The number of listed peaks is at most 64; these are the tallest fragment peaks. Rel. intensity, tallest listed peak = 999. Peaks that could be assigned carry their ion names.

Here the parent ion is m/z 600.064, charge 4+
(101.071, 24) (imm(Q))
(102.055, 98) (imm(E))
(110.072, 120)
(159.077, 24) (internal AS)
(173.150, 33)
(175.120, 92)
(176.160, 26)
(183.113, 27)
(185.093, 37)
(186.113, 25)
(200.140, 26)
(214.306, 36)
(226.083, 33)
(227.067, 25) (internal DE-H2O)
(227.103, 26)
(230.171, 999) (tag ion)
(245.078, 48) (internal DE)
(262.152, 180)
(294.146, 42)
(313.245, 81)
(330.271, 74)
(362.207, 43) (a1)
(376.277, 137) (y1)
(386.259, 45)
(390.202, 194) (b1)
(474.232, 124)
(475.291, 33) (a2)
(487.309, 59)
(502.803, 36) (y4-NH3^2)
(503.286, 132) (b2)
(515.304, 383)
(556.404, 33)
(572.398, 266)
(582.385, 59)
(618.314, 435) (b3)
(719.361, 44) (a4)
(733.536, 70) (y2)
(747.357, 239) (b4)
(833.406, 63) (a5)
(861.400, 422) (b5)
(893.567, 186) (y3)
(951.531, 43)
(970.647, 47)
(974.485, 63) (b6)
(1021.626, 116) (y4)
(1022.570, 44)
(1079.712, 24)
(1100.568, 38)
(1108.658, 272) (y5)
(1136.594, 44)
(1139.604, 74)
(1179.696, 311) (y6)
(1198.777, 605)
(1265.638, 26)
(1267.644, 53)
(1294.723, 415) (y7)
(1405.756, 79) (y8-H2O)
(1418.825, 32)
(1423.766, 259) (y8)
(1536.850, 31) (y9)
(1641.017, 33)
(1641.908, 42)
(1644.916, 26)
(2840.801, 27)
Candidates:
* (tmt)-C(cam)LDENLEDASQC(cam)K(tmt)K(tmt) (confident)
Mods: a TMT 6/10/11-plex tag on the N-terminus, carbamidomethylation on C1, carbamidomethylation on C12, a TMT 6/10/11-plex tag on K13 and a TMT 6/10/11-plex tag on K14 | Molecular formula: C91[13C]12H172N23[15N]3O34S2 | Calculated mass: 2396.2284 Da | Bonds covered: 13 of 13 | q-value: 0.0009 | Source protein: Cytochrome c oxidase assembly factor 6 homolog (COA6, Q5JTJ3) | Residues: 68-81 | Precursor neutral mass: 2396.227 Da | Order not shown by the fragments: none

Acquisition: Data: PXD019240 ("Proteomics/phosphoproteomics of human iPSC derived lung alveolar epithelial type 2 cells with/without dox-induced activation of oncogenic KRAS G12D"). Species sampled: Homo sapiens. Experimental condition: strain: iPSC line with NKX2-1 GFP and SFTPC tdTomato reporters; material: iPSC-derived alveolar epithelial type 2 cells; genotype: doxycycline-inducible KRAS G12D in AAVS1; extract: whole proteome; tmt mix: doxycycline vs vehicle. Digestion was done with trypsin. For these measurements the instrument was Q Exactive HF-X. Fragments with a clear isotope pattern were recalculated as singly charged ions.